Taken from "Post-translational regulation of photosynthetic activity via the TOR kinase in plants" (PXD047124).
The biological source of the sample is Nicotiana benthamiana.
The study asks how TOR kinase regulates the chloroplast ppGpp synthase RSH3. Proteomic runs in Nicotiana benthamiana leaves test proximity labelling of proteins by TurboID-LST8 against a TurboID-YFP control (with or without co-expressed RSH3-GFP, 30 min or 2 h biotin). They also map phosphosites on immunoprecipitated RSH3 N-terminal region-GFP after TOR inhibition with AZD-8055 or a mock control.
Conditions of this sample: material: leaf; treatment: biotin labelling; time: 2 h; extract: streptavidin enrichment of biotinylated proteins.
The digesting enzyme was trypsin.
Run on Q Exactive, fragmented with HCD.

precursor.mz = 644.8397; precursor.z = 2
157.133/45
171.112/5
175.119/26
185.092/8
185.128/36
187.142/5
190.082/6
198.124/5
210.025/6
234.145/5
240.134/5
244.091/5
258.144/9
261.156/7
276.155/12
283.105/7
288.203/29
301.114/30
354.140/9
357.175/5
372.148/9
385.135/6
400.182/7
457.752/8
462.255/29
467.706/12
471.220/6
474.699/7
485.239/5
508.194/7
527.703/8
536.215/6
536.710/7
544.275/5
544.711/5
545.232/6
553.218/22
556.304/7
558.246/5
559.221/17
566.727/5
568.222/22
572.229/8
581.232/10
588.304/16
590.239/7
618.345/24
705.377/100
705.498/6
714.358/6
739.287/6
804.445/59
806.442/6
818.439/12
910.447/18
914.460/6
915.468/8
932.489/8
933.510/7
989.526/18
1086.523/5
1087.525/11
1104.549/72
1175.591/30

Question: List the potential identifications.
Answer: IAN(+0.98)GQVSGVSVEK
Est. probability: 99%
Close rivals: none close

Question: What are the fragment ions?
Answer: 157.133 [a2], 185.128 [b2], 244.091 [internal-AN(+0.98)G], 258.144 [y2-H2O], 276.155 [y2], 301.114 [internal-N(+0.98)GQ], 357.175 [b4], 372.148 [internal-AN(+0.98)GQ], 400.182 [internal-N(+0.98)GQV], 457.752 [y9-H2O++], 462.255 [y4], 485.239 [b5], 588.304 [y12++], 618.345 [y6], 705.377 [y7], 804.445 [y8], 914.460 [b10], 989.526 [y10], 1087.525 [y11-NH3], 1104.549 [y11], 1175.591 [y12]